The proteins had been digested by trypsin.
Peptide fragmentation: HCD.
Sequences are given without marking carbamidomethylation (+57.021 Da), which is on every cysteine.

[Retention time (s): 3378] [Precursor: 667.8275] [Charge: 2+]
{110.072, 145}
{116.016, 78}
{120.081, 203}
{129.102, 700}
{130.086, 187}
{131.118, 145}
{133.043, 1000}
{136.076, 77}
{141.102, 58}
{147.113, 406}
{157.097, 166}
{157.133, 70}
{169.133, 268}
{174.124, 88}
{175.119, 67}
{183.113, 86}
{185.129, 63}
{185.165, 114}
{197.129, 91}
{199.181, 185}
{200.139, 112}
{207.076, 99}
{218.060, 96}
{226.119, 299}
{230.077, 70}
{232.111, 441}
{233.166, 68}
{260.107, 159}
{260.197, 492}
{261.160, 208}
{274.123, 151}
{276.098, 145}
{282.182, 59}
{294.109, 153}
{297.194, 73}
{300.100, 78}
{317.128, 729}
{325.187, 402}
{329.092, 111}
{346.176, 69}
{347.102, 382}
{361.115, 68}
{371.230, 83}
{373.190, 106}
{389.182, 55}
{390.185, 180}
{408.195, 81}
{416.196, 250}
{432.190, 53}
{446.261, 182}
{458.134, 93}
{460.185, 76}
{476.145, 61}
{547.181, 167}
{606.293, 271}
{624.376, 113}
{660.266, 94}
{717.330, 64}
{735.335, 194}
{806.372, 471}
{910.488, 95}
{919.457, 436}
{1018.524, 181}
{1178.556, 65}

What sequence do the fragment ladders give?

Precursor m/z 667.8275, charge 2+, neutral mass 1333.640 Da.

y-ion series, C-terminus onward, starting at 19.018 (water plus a proton):
y1 147.113: +128.095 = K
y2 260.197: +113.084 = L/I
y(n) 446.261: +186.064 = a gap (could be W, or A + D, or E + G, in either order)
y(n) 606.293: +160.032 = C(+57.02)
y(n) 735.335: +129.042 = E
y(n) 806.372: +71.037 = A
y(n) 919.457: +113.085 = L/I
y(n) 1018.524: +99.067 = V
y(n) 1178.556: +160.032 = C(+57.02)
Last y -> MH+ (whole peptide): 156.09 = a gap (could be R, or G + V, in either order)

b series, N-terminal residue first, counted from a proton (1.007):
b(n) 157.097: +156.090 = a gap (could be R, or G + V, in either order)
b(n) 317.128: +160.031 = C(+57.02)
b(n) 416.196: +99.068 = V

Partial sequence: <gap 156.090>CVLAEC<gap 186.064>LK. Leu and Ile weigh the same, so both are written L.

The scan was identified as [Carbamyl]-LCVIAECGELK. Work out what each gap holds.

- [Carbamyl]-L: calculated 156.090, observed 156.090
- GE: calculated 186.064, observed 186.064
Its calculated mass is 1333.637 Da, and the precursor gives 1333.640.

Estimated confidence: high
Peak annotations: 129.102 a1; 130.086 y1-NH3; 133.043 C(cam) immonium; 147.113 y1; 157.097 b1; 157.133 internal IA-CO; 185.129 internal IA; 218.060 internal CG; 232.111 internal CV-CO; 260.107 internal CV; 260.197 y2; 317.128 b2; 329.092 internal ECG-H2O; 347.102 internal ECG; 361.115 internal AEC; 371.230 y3-H2O; 373.190 internal CVI; 416.196 b3; 446.261 y4; 460.185 internal CGEL; 476.145 internal ECGE; 606.293 y5; 717.330 y6-H2O; 735.335 y6; 806.372 y7; 919.457 y8; 1018.524 y9; 1178.556 y10